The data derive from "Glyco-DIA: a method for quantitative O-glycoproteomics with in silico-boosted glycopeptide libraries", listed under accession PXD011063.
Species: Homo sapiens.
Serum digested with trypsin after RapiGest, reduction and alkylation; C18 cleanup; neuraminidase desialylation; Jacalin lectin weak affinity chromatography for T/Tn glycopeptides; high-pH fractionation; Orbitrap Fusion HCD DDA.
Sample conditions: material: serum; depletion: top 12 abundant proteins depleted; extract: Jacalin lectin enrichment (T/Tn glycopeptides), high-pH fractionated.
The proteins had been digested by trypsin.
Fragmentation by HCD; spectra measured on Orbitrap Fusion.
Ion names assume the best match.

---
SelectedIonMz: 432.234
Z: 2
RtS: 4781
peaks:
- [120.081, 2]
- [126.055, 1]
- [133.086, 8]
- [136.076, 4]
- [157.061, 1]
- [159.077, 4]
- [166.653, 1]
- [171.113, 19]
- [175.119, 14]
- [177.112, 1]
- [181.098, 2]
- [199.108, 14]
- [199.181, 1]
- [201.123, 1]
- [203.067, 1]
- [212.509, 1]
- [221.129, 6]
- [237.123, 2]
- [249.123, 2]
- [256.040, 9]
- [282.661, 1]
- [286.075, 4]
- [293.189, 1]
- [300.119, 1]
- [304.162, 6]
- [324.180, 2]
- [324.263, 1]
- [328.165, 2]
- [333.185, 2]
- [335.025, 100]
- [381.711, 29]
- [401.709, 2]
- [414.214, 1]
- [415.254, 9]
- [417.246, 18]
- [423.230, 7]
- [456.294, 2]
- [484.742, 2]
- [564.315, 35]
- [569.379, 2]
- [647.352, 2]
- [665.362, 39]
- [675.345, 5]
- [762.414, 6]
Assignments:
mz,ion
665.36,y5
564.32,y4
381.71,y6^2
171.11,a2
417.25,y3
199.11,b2
175.12,y1
423.23,parent-H2O^2
762.41,y6
221.13,int. TF-CO
304.16,y2
324.18,y5-H2O^2
647.35,y5-H2O
249.12,int. TF
181.10,b2-H2O
333.19,y5^2
120.08,immonium F
282.66,y4^2
Top candidate: TPTFLER
Confidence: 0.99
Lower-ranked matches: none in contention
Modified residues: none | Monoisotopic mass: 862.4549 Da | Intensity explained: 55% | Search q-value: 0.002 | Observed mass: 862.453 Da | Cleavage: one end was not made by the enzyme | Residues the ladder does not order: none